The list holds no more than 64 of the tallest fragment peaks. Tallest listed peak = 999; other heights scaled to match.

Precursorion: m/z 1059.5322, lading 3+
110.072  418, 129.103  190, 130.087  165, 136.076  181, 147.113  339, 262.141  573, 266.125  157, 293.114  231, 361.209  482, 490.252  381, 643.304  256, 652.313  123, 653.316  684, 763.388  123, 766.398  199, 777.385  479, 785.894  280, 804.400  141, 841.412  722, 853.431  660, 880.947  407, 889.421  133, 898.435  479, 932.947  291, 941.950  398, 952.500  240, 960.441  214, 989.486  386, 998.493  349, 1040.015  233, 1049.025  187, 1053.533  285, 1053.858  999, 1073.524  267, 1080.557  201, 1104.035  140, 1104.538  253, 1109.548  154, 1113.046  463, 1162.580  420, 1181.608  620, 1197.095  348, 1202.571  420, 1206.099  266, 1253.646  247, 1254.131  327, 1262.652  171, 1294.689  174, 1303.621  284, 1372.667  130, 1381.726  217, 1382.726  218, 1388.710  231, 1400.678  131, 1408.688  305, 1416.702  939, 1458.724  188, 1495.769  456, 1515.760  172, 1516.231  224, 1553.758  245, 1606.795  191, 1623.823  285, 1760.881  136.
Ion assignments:
147.113: y(1) +K
262.141: y(2) +D
361.209: y(3) +V
490.252: y(4) +E
653.316: y(5) +Y
766.398: y(6) +I
853.431: y(7) +S
952.500: y(8) +V
1080.557: y(9) +Q
1181.608: y(10) +T
1294.689: y(11) +I
1381.726: y(12) +S
1495.769: y(13) +N
1623.823: y(14) +Q
1760.881: y(15) +H
880.947: y(15)^2
960.441: b(9)
1073.524: b(10) +L
1202.571: b(11) +E
1303.621: b(12) +T
652.313: b(12)^2
1416.702: b(13) +L
1553.758: b(14) +H
777.385: b(14)^2
841.412: b(15)^2 +Q
898.435: b(16)^2 +N
941.950: b(17)^2 +S
998.493: b(18)^2 +I
1049.025: b(19)^2 +T
1113.046: b(20)^2 +Q
1162.580: b(21)^2 +V
1206.099: b(22)^2 +S
1408.688: b(25)^2 +IYE
129.103: y(1)-H2O
130.087: y(1)-NH3
1606.795: y(14)-NH3
643.304: b(12)-H2O^2
889.421: b(16)-H2O^2
932.947: b(17)-H2O^2
989.486: b(18)-H2O^2
1040.015: b(19)-H2O^2
1104.035: b(20)-H2O^2
1104.538: b(20)-NH3^2
1197.095: b(22)-H2O^2
1254.131: b(23)-NH3^2
1388.710: a(13)
1053.533: precursor-H2O^3
1053.858: precursor-NH3^3
266.125: internal-HQ
293.114: internal-YE
110.072: H immonium
136.076: Y immonium
1382.726: y(12) M+1
Sequences that fit:
#1 ATTEDRNTALETLHQNSITQVSIYEVDK 0.99
Theoretical neutral mass: 3175.5633 Da
Mass error: +3.6 ppm
Intensity explained: 90%
From protein: Actin-related protein 2/3 complex subunit 1A (ARPC1A, Q92747)
Position in protein: 310-337
Protein's organism: Homo sapiens
Measured neutral mass: 3175.575 Da
Residues whose order the peaks leave open: A1-A9

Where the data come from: Organism: Homo sapiens. Digestion: trypsin. Ions fragmented via HCD.